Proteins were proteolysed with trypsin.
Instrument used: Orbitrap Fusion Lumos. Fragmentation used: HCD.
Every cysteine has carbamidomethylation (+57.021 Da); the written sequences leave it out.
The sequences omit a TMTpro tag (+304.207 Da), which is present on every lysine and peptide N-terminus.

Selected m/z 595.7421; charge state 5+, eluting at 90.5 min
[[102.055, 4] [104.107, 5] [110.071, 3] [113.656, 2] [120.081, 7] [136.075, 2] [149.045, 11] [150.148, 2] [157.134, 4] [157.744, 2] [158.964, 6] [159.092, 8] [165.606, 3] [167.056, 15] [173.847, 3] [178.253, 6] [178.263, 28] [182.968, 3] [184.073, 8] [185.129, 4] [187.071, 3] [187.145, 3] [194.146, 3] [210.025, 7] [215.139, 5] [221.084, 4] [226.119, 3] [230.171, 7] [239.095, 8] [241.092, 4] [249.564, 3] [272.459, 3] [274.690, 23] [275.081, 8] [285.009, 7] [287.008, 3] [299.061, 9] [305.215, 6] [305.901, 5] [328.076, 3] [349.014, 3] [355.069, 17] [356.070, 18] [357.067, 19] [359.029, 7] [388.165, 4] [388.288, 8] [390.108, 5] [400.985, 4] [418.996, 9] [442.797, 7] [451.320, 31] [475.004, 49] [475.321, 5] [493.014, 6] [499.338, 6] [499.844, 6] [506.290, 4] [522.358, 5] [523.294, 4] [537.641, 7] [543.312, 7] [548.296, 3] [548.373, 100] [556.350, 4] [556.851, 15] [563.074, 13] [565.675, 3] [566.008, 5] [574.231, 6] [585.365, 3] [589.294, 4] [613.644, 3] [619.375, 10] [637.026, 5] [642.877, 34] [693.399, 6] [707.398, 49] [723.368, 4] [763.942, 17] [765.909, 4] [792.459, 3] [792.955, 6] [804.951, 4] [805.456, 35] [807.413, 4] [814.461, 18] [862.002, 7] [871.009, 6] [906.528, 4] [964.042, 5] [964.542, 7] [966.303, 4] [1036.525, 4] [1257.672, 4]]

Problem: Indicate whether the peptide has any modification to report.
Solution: No, none to report.

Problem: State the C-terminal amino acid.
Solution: Lysine, written K.

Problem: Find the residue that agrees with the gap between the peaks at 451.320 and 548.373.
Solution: It works out to 97.053, which fits proline (P) (residue mass 97.053).

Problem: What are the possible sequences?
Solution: KFLDGDELTLADCNLLPK, high

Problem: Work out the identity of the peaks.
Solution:
* 548.373 = y2
* 707.398 = b7^2
* 805.456 = b9-H2O^2
* 642.877 = b6^2
* 451.320 = y1
* 274.690 = y2^2
* 814.461 = b9^2
* 763.942 = b8^2
* 556.851 = b4^2
* 275.081 = CN internal
* 964.542 = b12^2 isotope
* 862.002 = b10-H2O^2
* 120.081 = F immonium
* 442.797 = b2^2
* 305.215 = cleaved tag
* 499.844 = b3^2 isotope
* 499.338 = b3^2
* 871.009 = b10^2
* 964.042 = b12^2
* 390.108 = DCN internal
* 215.139 = LT internal
* 388.165 = CNL internal
* 185.129 = LA internal
* 906.528 = b11^2
* 102.055 = E immonium
* 157.134 = LA-CO internal
* 187.145 = LT-CO internal
* 585.365 = b5^2
* 187.071 = AD internal

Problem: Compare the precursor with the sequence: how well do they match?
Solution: The calculated value is m/z 595.7406, and the resulting error is +2.5 ppm.

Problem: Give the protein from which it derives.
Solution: Chloride intracellular channel protein 5 (Clic5, Q8BXK9), residues 174 to 191; number of other genes with the same peptide: 1.

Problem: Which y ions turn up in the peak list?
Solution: y1 and y2.

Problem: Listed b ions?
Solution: b2, b3, b4, b5, b6, b7, b8, b9, b10, b11 and b12.